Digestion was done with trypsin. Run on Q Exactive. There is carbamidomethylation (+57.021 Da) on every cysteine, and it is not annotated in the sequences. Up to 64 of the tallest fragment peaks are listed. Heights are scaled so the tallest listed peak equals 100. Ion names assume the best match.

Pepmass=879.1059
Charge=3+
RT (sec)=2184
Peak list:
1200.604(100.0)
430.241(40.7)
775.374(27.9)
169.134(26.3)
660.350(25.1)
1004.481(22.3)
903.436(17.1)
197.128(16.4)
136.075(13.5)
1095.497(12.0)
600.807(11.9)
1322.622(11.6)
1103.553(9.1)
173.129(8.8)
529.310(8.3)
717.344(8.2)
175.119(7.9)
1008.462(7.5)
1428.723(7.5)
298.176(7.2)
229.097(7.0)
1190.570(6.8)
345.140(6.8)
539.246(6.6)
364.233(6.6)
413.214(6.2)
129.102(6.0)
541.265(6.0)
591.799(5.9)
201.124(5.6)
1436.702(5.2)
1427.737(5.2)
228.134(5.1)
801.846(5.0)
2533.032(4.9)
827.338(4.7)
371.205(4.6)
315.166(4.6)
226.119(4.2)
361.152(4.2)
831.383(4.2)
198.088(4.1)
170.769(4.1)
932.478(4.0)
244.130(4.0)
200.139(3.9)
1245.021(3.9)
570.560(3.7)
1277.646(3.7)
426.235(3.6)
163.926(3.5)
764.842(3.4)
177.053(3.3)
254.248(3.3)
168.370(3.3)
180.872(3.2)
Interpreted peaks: 175.119 y1 +R; 430.241 y4 +PSA; 529.310 y5 +V; 660.350 y6 +M; 775.374 y7 +D; 903.436 y8 +Q; 1004.481 y9 +T; 1103.553 y10 +V; 1200.604 y11 +P; 600.807 y11^2; 1427.737 y13 +NI; 244.130 b2 +DK; 717.344 b7; 1008.462 b9 +YQ; 1095.497 b10 +S; 1322.622 b12 +IN; 413.214 y4-NH3; 591.799 y11-H2O^2; 226.119 b2-H2O; 426.235 b4-H2O; 541.265 b5-H2O; 539.246 b10-H2O^2; 1190.570 b11-H2O; 169.134 int. PV-CO; 173.129 int. LS-CO; 197.128 int. PV; 200.139 int. IN-CO; 201.124 int. LS; 228.134 int. IN; 298.176 int. PVT; 315.166 int. SIN; 345.140 int. TQD; 136.075 Imm-Y
Proposed peptide: DKLSDSAYQSINIPVTQDMVPSAR (prob. 99%)
PTMs: none
Formula: C112H183N31O40S
Calculated mass: 2634.2959 Da
Explained intensity: 82%
Bond coverage: 15 of 23
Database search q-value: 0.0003
Stretches of unproven order: D1-K2, L3-A7, Y8-Q9, P21-A23